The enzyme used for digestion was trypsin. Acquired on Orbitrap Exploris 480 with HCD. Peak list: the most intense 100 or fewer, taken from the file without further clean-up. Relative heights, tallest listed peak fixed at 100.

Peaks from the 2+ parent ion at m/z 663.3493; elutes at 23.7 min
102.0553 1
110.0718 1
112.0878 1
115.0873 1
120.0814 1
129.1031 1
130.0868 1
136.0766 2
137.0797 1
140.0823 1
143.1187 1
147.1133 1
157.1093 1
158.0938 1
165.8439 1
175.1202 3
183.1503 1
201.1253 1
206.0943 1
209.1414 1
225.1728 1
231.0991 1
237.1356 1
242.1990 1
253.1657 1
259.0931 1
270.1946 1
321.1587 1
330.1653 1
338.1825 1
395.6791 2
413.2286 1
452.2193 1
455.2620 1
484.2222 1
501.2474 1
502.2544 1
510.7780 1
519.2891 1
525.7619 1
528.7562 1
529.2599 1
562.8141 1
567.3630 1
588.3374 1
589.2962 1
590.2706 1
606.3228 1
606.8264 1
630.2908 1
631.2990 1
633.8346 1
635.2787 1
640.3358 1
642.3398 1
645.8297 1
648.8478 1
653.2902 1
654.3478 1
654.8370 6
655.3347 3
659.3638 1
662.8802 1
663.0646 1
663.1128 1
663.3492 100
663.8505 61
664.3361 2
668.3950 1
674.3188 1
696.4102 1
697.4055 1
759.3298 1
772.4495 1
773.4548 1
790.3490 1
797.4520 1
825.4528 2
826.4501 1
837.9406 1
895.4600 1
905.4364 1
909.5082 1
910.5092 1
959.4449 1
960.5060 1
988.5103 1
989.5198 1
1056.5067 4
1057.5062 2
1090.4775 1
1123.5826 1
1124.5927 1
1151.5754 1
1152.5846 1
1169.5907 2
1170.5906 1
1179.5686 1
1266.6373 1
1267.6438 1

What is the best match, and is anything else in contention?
{"RIPSIEEYYR": "confident"}

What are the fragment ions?
663.3492: precursor++
663.8505: precursor++ M+1
654.8370: precursor-NH3++
1056.5067: y8+
655.3347: precursor-NH3++ M+1
175.1202: y1+
825.4528: b7+
1169.5907: y9+
136.0766: Imm-Y
1057.5062: y8+ M+1
988.5103: b8+
696.4102: b6+
157.1093: y1-H2O+
501.2474: y3+
630.2908: y4+
1170.5906: y9+ M+1
528.7562: y8++
1151.5754: b9+
270.1946: b2+
321.1587: y2-NH3+
654.3478: precursor-H2O++
1123.5826: a9+
989.5198: b8+ M+1
242.1990: a2+
1152.5846: b9+ M+1
797.4520: a7+
529.2599: y8++ M+1
826.4501: b7+ M+1
1124.5927: a9+ M+1
158.0938: y1-NH3+
253.1657: b2-NH3+
413.2286: b7++
112.0878: Imm-R-NH3
567.3630: b5+
959.4449: y7+
259.0931: int(EE)
631.2990: y4+ M+1
484.2222: y3-NH3+
502.2544: y3+ M+1
759.3298: y5+
102.0553: Imm-E
330.1653: int(SIE)
231.0991: int(EE-CO)
201.1253: int(SI)
137.0797: Imm-Y M+1
338.1825: y2+

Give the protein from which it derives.
Electron transfer flavoprotein-ubiquinone oxidoreductase (C3Y92_01770, A0A4P6HHS5, Solidesulfovibrio carbinolicus), residues 466 to 475.